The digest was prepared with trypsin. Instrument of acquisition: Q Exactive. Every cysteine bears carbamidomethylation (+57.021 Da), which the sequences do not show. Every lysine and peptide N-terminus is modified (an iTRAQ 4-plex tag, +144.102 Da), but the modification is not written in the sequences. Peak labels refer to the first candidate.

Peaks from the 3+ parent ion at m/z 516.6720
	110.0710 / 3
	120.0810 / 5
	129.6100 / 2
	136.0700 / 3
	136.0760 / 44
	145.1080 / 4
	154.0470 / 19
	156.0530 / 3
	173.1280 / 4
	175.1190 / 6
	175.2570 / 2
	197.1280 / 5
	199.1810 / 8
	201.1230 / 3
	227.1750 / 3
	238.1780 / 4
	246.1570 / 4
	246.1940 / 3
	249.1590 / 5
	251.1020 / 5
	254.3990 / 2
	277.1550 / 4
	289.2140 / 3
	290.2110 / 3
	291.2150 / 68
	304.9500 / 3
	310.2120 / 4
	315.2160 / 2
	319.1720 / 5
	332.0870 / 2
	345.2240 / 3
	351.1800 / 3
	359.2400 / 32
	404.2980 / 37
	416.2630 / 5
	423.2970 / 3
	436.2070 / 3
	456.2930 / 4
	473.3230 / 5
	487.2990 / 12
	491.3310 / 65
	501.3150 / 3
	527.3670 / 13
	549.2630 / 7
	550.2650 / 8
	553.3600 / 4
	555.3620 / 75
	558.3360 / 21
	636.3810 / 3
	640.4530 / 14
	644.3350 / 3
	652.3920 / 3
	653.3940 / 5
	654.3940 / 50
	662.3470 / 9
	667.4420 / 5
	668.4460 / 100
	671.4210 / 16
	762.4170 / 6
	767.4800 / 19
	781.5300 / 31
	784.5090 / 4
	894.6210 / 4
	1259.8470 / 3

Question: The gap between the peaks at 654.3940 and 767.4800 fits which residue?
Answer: Taking the difference yields 113.0860, in agreement with leucine or isoleucine (L/I), residue mass 113.0841.

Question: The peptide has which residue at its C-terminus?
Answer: K (lysine).

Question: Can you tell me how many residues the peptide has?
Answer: 11 amino acid residues.

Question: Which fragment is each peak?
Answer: 136.0760 Y immonium | 145.1080 whole tag | 173.1280 internal SI-CO | 197.1280 internal PV | 199.1810 internal LL-CO | 201.1230 internal SI | 227.1750 internal LL | 246.1570 b(1)+ | 249.1590 internal LY-CO | 251.1020 internal YS | 277.1550 internal LY | 291.2150 y(1)+ | 310.2120 internal LPV | 359.2400 b(2)+ | 404.2980 y(2)+ | 423.2970 internal LPVL | 456.2930 b(3)+ | 473.3230 y(3)-H2O+ | 491.3310 y(3)+ | 527.3670 a(4)+ | 555.3620 b(4)+ | 636.3810 y(4)-H2O+ | 640.4530 a(5)+ | 654.3940 y(4)+ | 668.4460 b(5)+ | 767.4800 y(5)+ | 781.5300 b(6)+ | 894.6210 b(7)+

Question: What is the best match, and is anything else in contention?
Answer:
* TLPVLLLYSIK - very strong

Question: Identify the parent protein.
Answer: Dual E2 ubiquitin-conjugating enzyme/E3 ubiquitin-protein ligase BIRC6 (Birc6, O88738), residues 629 to 639.

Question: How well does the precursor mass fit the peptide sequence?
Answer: Error in ppm: 0.0 (calculated m/z 516.6720).

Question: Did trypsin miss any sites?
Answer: It has none.